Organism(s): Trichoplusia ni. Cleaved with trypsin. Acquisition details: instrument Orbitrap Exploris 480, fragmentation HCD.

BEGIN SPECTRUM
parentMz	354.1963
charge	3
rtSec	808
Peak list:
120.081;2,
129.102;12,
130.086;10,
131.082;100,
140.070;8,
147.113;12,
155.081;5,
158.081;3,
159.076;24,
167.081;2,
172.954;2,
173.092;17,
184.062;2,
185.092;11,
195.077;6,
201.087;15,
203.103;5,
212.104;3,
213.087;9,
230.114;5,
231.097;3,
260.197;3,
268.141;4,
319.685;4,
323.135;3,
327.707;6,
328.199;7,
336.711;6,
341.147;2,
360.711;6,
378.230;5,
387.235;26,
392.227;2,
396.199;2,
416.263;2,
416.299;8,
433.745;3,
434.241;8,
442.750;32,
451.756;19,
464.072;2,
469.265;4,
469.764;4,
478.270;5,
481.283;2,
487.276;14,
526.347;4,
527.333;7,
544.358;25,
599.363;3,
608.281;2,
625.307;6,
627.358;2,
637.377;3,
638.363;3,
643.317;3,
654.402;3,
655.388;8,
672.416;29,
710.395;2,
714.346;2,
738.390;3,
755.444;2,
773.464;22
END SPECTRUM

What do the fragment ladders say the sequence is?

With m/z 354.1963 and charge 3+, the precursor has a neutral mass of 1059.567 Da.

The y series goes from the C-terminus, and its starting value is water plus a proton (19.018):
y1 147.113: +128.095 = K
y2 260.197: +113.084 = L/I
y3 416.299: +156.102 = R
y4 544.358: +128.059 = Q
y5 672.416: +128.058 = Q
y6 773.464: +101.048 = T
The last y ion falls 287.11 short of MH+, which corresponds to tentatively T + W, order unknown

Together the steps give <gap 287.11>TQQRLK, with each open stretch written as its mass. Any L could be I.

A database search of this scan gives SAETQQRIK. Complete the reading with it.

287.11 = SAE (calculated 287.112)
Peptide mass: 1059.567 Da (calculated).

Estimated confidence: firm
Peaks accounted for:
- a2, 131.082
- y7-18(2+), 442.750
- y5, 672.416
- y6(2+), 387.235
- y4, 544.358
- b2, 159.076
- y6, 773.464
- y7(2+), 451.756
- internal AE-28, 173.092
- internal AE, 201.087
- y8(2+), 487.276
- y1, 147.113
- y1-18, 129.102
- y1-17, 130.086
- internal ET-18, 213.087
- y3, 416.299
- y5-17, 655.388
- y5-17(2+), 328.199
- y4-17, 527.333
- y5(2+), 336.711
- internal TQ, 230.114
- y6-18(2+), 378.230
- internal ET-28, 203.103
- y8-18(2+), 478.270
- y4-18, 526.347
- internal TQ-18, 212.104
- y2, 260.197
- internal ET, 231.097